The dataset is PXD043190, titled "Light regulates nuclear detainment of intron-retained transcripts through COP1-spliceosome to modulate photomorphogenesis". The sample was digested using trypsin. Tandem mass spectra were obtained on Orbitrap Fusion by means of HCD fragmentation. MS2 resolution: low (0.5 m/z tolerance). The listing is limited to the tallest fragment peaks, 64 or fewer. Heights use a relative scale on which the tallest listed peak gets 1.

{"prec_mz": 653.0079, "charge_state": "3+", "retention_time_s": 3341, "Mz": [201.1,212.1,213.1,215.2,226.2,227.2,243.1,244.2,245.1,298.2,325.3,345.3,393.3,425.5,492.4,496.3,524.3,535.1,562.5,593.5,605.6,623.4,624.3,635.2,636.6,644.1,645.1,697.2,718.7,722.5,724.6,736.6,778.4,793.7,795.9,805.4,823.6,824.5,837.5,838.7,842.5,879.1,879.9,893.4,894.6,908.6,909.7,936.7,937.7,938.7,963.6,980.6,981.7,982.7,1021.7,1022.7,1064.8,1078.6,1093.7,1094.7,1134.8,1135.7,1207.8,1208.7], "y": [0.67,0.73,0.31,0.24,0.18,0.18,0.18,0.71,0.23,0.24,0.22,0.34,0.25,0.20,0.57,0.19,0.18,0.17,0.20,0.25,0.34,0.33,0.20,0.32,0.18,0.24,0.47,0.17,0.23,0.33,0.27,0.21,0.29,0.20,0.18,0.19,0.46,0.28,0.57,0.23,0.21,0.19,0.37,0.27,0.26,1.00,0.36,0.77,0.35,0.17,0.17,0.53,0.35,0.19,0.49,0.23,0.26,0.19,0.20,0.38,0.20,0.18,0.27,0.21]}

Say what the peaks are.
| m/z | ion |
|---|---|
| 201.1 | b2 |
| 227.2 | y2-NH3 |
| 244.2 | y2 |
| 345.3 | y3 |
| 492.4 | y4 |
| 593.5 | y5 |
| 644.1 | y12-H2O++ |
| 722.5 | y6 |
| 724.6 | b7 or b14-H2O++ |
| 823.6 | b8 |
| 824.5 | b8 isotope |
| 837.5 | y7 |
| 838.7 | y7 isotope |
| 879.1 | y16++ |
| 908.6 | y8 |
| 909.7 | y8 isotope |
| 936.7 | b9 |
| 937.7 | b9 isotope |
| 1021.7 | y9 |
| 1022.7 | y9 isotope |
| 1134.8 | y10 |
| 1135.7 | y10 isotope |

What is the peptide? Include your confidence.
SLMPSHAVIIADETFTPK
Certainty: 0.99
Runners-up: -

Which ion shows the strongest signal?
At m/z 908.6 the ion is y8, which denotes the last 8 residues (ADETFTPK), charge 1+.

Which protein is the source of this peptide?
Isoleucine--tRNA ligase, cytoplasmic (At4g10320, F4JLM5), residues 1072 to 1089 (shared; other genes: 1).

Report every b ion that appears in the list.
b2, b8 and b9.

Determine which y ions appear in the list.
y2, y3, y4, y5, y6, y7, y8, y9, y10 and y16.